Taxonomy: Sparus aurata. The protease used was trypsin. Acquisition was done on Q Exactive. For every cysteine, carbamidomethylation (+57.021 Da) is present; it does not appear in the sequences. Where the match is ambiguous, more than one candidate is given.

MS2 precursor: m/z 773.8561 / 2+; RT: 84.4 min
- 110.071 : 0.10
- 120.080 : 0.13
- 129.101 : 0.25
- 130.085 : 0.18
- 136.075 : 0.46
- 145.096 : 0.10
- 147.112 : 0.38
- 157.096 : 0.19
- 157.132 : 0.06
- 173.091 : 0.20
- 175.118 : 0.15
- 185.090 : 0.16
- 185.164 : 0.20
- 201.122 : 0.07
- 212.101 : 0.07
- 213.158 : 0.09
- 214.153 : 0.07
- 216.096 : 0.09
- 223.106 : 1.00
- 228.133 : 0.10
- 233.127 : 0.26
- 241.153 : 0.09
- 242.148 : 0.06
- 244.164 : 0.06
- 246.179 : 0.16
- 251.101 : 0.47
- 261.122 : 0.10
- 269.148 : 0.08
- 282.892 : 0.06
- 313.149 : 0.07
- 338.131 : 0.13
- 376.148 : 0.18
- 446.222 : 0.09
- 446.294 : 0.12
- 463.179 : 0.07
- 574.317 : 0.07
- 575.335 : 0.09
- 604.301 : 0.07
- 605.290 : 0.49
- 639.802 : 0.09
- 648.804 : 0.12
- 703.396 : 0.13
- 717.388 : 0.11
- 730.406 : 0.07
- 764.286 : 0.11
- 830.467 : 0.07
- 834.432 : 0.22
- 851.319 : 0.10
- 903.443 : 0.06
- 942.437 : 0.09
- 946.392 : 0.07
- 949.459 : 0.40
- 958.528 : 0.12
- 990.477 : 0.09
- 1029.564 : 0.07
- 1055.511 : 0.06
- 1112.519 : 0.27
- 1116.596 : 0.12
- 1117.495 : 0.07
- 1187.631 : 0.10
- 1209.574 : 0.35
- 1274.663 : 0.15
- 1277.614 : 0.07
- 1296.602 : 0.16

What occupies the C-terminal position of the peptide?
K, that is, lysine.

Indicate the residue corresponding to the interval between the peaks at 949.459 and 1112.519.
The gap comes to 163.060. The residue that fits is tyrosine (Y), residue mass 163.063.

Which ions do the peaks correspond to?
223.106  a2
605.290  y10++
251.101  b2
136.075  immonium Y
949.459  y8
147.112  y1
1209.574  y10
1112.519  y9
233.127  int. PY-CO
129.101  y1-H2O
834.432  y7
185.164  int. IV-CO
157.096  int. SP-CO
376.148  int. PYD
130.085  y1-NH3
246.179  y2
1296.602  y11
185.090  int. SP
338.131  b3
703.396  y6
648.804  y11++
446.294  y4
764.286  int. PYDMQE
261.122  int. PY
213.158  int. IV
639.802  y11-H2O++
575.335  y5
463.179  int. SPYD
201.122  int. SI

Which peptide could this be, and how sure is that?
SYSPYDMQESIVK (prob. 0.99)

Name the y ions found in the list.
y1, y2, y4, y5, y6, y7, y8, y9, y10 and y11.

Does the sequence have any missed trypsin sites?
Missed cleavages: none.

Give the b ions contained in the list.
b2 and b3.

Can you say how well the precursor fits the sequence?
Theoretical m/z = 773.8583, thus error = -2.9 ppm.